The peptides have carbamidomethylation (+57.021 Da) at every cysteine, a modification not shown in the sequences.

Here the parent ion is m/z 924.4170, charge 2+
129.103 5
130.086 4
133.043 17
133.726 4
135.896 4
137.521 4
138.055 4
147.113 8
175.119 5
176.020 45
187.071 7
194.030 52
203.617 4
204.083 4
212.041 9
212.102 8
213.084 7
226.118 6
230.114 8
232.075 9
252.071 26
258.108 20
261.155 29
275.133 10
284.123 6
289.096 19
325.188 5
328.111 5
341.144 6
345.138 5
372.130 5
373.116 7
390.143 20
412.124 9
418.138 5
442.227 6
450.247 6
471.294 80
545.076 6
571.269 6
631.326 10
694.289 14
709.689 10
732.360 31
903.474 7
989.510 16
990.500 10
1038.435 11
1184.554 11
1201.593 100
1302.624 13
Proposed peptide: ADACQTPDSGITCPLNK, probability 0.99
Modifications: only the fixed ones
Elemental formula: C74H122N22O29S2
Calculated mass: 1846.8189 Da
Precursor error: +0.3 ppm
Intensity explained: 58%
Protein: NPC intracellular cholesterol transporter 2 homolog a (551922, A0A7M7TFS9)
Taxon: Apis mellifera
Precursor neutral mass: 1846.819 Da
Termini: one end was not made by the enzyme
What each peak is: 129.103 -> y1-H2O+, 130.086 -> y1-NH3+, 133.043 -> Imm-C(cam), 147.113 -> y1+, 187.071 -> b2+, 230.114 -> a3+, 232.075 -> internal AC, 258.108 -> b3+, 261.155 -> y2+, 289.096 -> internal CQ, 325.188 -> internal PLN, 390.143 -> a4+, 418.138 -> b4+, 471.294 -> y4+, 571.269 -> internal PDSGIT, 631.326 -> y5+, 732.360 -> y6+, 989.510 -> y9+, 1184.554 -> y11-NH3+, 1201.593 -> y11+, 1302.624 -> y12+

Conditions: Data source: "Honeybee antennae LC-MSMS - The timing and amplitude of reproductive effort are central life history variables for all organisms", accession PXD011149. The sample was sourced from Apis mellifera. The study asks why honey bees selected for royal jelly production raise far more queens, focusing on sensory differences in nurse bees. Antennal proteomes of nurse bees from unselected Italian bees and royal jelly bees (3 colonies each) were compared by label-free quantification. Proteins were digested with trypsin. The instrument was Q Exactive.